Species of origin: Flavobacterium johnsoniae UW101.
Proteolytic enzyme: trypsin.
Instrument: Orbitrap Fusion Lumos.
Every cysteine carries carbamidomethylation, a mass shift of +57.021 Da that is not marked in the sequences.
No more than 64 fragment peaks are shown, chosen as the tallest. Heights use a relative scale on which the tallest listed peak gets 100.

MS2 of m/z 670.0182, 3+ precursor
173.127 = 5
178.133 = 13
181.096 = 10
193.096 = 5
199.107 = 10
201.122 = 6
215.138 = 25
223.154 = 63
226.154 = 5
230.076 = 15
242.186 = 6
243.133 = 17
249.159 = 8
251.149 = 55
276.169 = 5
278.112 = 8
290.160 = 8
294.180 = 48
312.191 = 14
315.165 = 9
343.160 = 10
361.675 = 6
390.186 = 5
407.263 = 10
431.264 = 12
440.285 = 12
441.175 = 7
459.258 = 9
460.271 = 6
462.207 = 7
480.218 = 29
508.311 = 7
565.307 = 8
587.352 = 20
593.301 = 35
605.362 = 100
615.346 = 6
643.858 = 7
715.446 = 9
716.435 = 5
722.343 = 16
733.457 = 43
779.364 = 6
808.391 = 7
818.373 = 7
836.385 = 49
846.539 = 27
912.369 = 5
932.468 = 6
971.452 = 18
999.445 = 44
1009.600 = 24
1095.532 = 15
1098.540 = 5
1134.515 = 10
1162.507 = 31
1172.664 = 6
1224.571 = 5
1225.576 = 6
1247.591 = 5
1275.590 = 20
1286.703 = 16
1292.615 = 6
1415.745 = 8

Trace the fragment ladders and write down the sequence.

Since the precursor at m/z 670.0182 has charge 3+, its neutral mass is 2007.033 Da.

The y-ion series, read from the C-terminus, with a start of 19.018 (water plus a proton):
y2 294.180: +275.162 = a gap, perhaps F + K
y3 407.263: +113.083 = L/I
y4 508.311: +101.048 = T
y5 605.362: +97.051 = P
y6 733.457: +128.095 = K
y7 846.539: +113.082 = L/I
y8 1009.600: +163.061 = Y
y9 1172.664: +163.064 = Y
y ion 1286.703: +114.039 = tentatively N, or G + G
y ion 1415.745: +129.042 = E
Taking the last y ion from MH+ leaves 592.30 = a stretch of undetermined residues

b-ion series, N-terminus onward, starting at 1.007 (a proton):
b2 251.149: +250.142 = a gap, perhaps H + L/I
b ion 480.218: +229.069 = a gap, perhaps D + N
b ion 593.301: +113.083 = L/I
b ion 722.343: +129.042 = E
b ion 779.364: +57.021 = G
b ion 836.385: +57.021 = G
b ion 999.445: +163.060 = Y
b ion 1162.507: +163.062 = Y
b ion 1275.590: +113.083 = L/I

That gives <250.142><229.069>LEGGYYLKPTL<275.162>; these steps do not settle the rest. L stands for leucine or isoleucine, which have the same mass.

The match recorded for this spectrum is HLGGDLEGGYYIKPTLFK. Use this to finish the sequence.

The gap of 250.142 is HL, calculated 250.143.
The gap of 229.069 is GGD, calculated 229.070.
The gap of 275.162 is FK, calculated 275.163.
Calculated mass 2007.047 Da; observed 2007.033 Da.

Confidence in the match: confident
Interpreted peaks: 294.180 (y2 +FK), 407.263 (y3 +L), 508.311 (y4 +T), 605.362 (y5 +P), 733.457 (y6 +K), 846.539 (y7 +I), 1009.600 (y8 +Y), 1172.664 (y9 +Y), 615.346 (y10++ +G), 1286.703 (y11 +G), 643.858 (y11++), 1415.745 (y12 +E), 251.149 (b2 +HL), 480.218 (b5 +GGD), 593.301 (b6 +L), 722.343 (b7 +E), 361.675 (b7++), 779.364 (b8 +G), 390.186 (b8++), 836.385 (b9 +G), 999.445 (b10 +Y), 1162.507 (b11 +Y), 1275.590 (b12 +I), 276.169 (y2-H2O), 587.352 (y5-H2O), 715.446 (y6-H2O), 716.435 (y6-NH3), 290.160 (b3-H2O), 462.207 (b5-H2O), 818.373 (b9-H2O), 223.154 (a2), 565.307 (a6), 808.391 (a9), 971.452 (a10), 1134.515 (a11), 1247.591 (a12), 181.096 (internal-PT-H2O), 199.107 (internal-PT), 215.138 (internal-TL), 226.154 (internal-KP), 230.076 (internal-GGD), 242.186 (internal-IK), 243.133 (internal-LE), 278.112 (internal-GGY), 312.191 (internal-PTL), 343.160 (internal-LGGD), 440.285 (internal-IKPT), 441.175 (internal-GGYY), 459.258 (internal-PTLF)